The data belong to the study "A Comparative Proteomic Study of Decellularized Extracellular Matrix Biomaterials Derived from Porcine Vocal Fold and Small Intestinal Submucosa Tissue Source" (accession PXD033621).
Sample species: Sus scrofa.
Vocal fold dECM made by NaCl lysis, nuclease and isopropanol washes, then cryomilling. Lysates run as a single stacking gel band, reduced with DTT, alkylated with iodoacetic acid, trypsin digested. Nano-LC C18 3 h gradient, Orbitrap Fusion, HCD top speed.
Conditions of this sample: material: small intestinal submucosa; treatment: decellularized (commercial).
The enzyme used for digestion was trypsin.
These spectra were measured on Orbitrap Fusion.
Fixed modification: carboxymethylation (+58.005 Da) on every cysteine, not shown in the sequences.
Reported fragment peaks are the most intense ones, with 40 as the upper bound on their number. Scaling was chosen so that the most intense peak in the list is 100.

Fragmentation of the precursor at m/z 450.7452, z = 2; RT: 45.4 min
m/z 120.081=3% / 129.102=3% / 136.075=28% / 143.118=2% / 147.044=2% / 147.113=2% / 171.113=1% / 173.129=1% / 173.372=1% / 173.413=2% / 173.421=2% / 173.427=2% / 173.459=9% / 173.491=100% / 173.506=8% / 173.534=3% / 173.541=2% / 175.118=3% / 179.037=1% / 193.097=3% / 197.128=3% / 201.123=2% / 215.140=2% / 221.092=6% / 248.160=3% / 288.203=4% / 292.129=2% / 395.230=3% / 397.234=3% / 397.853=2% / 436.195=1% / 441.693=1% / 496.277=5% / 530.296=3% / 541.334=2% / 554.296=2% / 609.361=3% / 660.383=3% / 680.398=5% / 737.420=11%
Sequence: YGALTFTK, high
Calculated monoisotopic mass: 899.4753 Da
Precursor mass error: +0.6 ppm
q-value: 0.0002
Measured neutral mass: 899.476 Da
Order taken from the database: none
Assignments:
imm. Y 136.075
y7 737.420
b2 221.092
y6 680.398
y4 496.277
y5 609.361
y1-H2O 129.102
imm. F 120.081
y3 395.230
y2 248.160
a2 193.097
y1 147.113
b3 292.129